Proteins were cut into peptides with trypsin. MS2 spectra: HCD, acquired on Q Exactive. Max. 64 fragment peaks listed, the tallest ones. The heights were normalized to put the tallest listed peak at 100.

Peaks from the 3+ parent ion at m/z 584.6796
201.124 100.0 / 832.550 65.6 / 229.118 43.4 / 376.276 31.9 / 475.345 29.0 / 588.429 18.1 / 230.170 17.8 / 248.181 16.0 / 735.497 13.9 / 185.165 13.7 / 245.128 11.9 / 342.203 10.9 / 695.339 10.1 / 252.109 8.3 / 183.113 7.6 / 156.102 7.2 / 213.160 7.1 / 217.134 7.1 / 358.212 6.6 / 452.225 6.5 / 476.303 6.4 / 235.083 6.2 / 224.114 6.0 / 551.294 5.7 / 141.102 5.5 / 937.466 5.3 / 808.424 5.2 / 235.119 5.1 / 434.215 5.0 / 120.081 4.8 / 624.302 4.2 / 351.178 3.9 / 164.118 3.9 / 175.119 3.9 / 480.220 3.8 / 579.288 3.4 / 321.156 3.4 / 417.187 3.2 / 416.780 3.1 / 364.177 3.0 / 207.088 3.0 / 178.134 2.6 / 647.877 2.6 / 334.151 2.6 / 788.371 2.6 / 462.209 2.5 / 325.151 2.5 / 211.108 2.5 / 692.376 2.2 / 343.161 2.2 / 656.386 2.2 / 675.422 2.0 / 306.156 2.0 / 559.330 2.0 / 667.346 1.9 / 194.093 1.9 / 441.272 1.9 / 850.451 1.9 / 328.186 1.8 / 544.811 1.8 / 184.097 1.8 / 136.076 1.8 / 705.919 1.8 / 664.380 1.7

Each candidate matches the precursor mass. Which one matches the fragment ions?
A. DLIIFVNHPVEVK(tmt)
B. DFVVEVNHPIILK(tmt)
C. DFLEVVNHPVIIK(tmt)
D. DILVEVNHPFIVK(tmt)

Option D.

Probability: 99%
Peaks accounted for: a2+ (201.124) | y5+ (832.550) | b2+ (229.118) | y1+ (376.276) | y2+ (475.345) | y3+ (588.429) | cleaved tag (230.170) | y4+ (735.497) | internal-LV-CO (185.165) | internal-PF (245.128) | b3+ (342.203) | internal-NH (252.109) | internal-LV (213.160) | internal-PF-CO (217.134) | internal-PFI (358.212) | internal-NH-CO (224.114) | internal-HP (235.119) | immonium F (120.081) | internal-VNH (351.178) | internal-EVNH (480.220) | y5++ (416.780) | y9-NH3++ (647.877) | internal-EVN-H2O (325.151) | b2-H2O+ (211.108) | internal-EVN (343.161) | y9++ (656.386) | b4+ (441.272) | internal-VEV (328.186) | y10++ (705.919)